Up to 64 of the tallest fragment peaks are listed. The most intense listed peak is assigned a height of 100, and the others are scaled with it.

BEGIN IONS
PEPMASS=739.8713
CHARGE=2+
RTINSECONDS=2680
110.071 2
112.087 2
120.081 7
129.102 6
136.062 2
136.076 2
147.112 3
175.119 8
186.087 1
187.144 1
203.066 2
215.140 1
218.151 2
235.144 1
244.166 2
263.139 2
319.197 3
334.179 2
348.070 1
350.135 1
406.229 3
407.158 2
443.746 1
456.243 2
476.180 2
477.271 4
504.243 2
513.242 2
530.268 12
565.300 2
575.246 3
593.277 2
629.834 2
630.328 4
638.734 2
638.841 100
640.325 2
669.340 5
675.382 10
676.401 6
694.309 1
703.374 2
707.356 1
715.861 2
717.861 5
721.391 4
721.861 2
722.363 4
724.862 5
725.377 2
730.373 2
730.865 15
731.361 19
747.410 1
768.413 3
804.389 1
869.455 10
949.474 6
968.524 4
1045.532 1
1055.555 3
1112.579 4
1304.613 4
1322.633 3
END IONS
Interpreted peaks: 112.087 -> immonium R-17; 120.081 -> immonium F; 175.119 -> y1; 203.066 -> b2; 350.135 -> b3; 407.158 -> b4; 443.746 -> y8^2; 476.180 -> b5-18; 513.242 -> y5-17; 530.268 -> y5; 575.246 -> b6-18; 629.834 -> y12-18^2; 630.328 -> y12-17^2; 638.841 -> y12^2; 669.340 -> y6-17; 694.309 -> b7; 730.865 -> precursor-18^2; 731.361 -> precursor-17^2; 768.413 -> y7-17; 869.455 -> y8-17; 949.474 -> b9; 968.524 -> y9-17; 1055.555 -> y10-17; 1112.579 -> y11-17; 1304.613 -> b13
Leading candidate: SDFGSVTVRPGSNR
Chance of being right: 0.99
Lower-ranked matches: none
Modified residues: none
Calculated monoisotopic mass: 1477.7274 Da
Error: +0.5 ppm
Backbone bonds with an ion: 7 of 13
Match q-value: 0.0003

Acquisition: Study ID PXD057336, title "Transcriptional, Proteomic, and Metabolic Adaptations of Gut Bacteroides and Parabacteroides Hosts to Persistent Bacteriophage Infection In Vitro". The protease used was trypsin. Instrument: Orbitrap Exploris 480 (fragmentation by HCD).